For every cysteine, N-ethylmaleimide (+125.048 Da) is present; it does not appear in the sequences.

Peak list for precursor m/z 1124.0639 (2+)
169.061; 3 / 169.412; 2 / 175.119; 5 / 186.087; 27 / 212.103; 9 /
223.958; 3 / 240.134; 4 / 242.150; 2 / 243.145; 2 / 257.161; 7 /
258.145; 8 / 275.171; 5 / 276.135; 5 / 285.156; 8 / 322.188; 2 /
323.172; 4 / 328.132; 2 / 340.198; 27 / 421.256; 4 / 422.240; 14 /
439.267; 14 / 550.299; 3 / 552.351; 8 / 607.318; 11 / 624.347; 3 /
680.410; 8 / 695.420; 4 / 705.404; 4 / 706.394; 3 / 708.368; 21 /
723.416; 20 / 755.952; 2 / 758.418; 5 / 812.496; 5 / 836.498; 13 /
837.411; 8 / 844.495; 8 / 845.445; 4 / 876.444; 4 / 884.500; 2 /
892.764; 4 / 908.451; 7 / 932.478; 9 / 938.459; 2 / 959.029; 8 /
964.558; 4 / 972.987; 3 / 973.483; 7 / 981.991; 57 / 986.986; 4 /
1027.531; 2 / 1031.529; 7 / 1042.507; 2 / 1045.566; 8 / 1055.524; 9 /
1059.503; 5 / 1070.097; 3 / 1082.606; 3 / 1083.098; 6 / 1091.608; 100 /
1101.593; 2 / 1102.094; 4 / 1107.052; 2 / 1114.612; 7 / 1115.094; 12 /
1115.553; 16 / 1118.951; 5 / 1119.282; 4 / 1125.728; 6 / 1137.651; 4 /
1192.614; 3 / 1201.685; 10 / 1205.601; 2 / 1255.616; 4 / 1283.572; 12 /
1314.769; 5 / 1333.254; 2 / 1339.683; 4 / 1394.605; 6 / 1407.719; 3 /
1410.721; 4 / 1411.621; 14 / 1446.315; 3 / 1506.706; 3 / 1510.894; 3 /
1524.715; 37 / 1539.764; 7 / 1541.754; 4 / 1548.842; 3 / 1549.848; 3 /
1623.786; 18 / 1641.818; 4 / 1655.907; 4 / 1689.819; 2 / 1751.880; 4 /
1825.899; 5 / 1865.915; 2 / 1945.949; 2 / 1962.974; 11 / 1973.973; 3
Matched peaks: 275.171 y_2+ +QK, 422.240 y_3+ +F, 550.299 y_4+ +Q, 607.318 y_5+ +G, 708.368 y_6+ +T, 837.411 y_7+ +E, 908.451 y_8+ +A, 1055.524 y_9+ +F, 1283.572 y_10+ +C, 1411.621 y_11+ +Q, 1524.715 y_12+ +I, 1623.786 y_13+ +V, 1751.880 y_14+ +K, 876.444 y_14++, 1865.915 y_15+ +N, 1962.974 y_16+ +P, 981.991 y_16++, 1031.529 y_17++ +V, 186.087 b_2+ +AN, 285.156 b_3+ +V, 624.347 b_6+ +PNK, 723.416 b_7+ +V, 836.498 b_8+ +I, 964.558 b_9+ +Q, 1192.614 b_10+ +C, 1339.683 b_11+ +F, 1410.721 b_12+ +A, 1539.764 b_13+ +E, 1825.899 b_16+ +TGQ, 986.986 b_17++ +F, 258.145 y_2-NH3+, 1394.605 y_11-NH3+, 1506.706 y_12-H2O+, 1945.949 y_16-NH3+, 972.987 y_16-H2O++, 973.483 y_16-NH3++, 169.061 b_2-NH3+, 705.404 b_7-H2O+, 706.394 b_7-NH3+, 1042.507 b_18-NH3++, 257.161 a_3+, 695.420 a_7+, 1115.553 precursor-NH3++, 212.103 int. PN, 242.150 int. IQ, 243.145 int. NK, 276.135 int. QF, 340.198 int. PNK, 439.267 int. VPNK, 552.351 int. PNKVI, 680.410 int. PNKVIQ
Best match: ANVPNKVIQCFAETGQFQK
Confidence: 99%
Modified residues: only the fixed ones
Molecular formula: C100H155N27O30S
Theoretical neutral mass: 2246.1154 Da
Mass error: -1.0 ppm
Cleavages seen: 16 of 18
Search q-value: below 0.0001
Protein: Clathrin heavy chain (Chc, P29742)
Precursor neutral mass: 2246.113 Da
Order taken from the database: A1-N2, Q18-K19

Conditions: The analysed material came from Drosophila melanogaster. Conditions of this sample: strain: S2R+; material: cells; genotype: control knockdown (lacZ dsRNA). Peptides were produced with trypsin as the protease. Measured on Q Exactive Plus (HCD).